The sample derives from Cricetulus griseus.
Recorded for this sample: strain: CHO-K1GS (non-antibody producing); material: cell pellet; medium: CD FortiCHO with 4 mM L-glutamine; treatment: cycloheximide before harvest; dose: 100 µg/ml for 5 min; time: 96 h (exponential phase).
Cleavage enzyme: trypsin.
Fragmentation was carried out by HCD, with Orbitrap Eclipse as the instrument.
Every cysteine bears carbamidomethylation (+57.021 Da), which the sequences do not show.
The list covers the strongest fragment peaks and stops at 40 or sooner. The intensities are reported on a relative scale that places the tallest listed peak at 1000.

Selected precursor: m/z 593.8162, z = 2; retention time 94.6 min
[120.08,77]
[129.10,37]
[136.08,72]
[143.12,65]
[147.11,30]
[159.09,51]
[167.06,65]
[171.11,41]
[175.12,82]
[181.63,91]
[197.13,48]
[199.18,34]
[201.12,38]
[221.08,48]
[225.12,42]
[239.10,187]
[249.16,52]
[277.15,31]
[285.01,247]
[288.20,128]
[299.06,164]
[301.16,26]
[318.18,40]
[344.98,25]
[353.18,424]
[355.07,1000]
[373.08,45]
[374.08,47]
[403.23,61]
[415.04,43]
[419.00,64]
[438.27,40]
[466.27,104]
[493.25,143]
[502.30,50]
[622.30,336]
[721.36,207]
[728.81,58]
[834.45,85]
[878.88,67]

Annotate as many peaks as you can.
y1 +R (175.12) | y4 +GNF (493.25) | y5 +E (622.30) | y6 +V (721.36) | y7 +L (834.45) | b2 +[-17.0265]-QL (225.12) | b3 +Q (353.18) | b4 +L (466.27) | a2 (197.13) | a4 (438.27) | imm F (120.08)

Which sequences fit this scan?
[-17.0265]-QLQLVEGNFR, probability 99%